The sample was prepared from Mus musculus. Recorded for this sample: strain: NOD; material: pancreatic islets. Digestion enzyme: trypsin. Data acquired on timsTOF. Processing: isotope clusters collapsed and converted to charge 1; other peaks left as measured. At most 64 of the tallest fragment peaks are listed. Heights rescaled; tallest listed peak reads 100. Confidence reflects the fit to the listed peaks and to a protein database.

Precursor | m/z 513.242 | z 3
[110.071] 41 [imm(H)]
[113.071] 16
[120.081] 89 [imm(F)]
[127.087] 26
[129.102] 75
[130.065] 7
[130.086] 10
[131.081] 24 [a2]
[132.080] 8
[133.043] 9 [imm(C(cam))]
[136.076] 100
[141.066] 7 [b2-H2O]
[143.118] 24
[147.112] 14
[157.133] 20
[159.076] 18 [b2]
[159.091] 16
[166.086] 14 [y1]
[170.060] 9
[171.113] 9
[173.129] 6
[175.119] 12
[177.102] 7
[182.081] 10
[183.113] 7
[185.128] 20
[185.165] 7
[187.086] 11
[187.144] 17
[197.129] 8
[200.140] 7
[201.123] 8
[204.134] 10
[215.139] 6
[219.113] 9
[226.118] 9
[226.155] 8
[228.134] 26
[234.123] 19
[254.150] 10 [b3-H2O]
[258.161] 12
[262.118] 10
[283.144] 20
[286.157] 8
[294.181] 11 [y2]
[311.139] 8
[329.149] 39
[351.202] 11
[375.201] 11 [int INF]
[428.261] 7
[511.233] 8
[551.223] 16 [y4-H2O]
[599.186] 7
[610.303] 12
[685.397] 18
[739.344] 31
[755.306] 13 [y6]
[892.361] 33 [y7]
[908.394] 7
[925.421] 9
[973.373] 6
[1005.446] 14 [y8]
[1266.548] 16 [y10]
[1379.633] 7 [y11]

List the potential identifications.
GTINFLHADC[+57.0215]DKF
Match probability: 0.99

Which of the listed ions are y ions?
y1, y2, y6, y7, y8, y10 and y11.

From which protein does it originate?
Endoplasmic reticulum resident protein 44 (Erp44, Q9D1Q6), residues 292 to 304.

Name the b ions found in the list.
b2.

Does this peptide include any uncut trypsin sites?
1 found, after K12.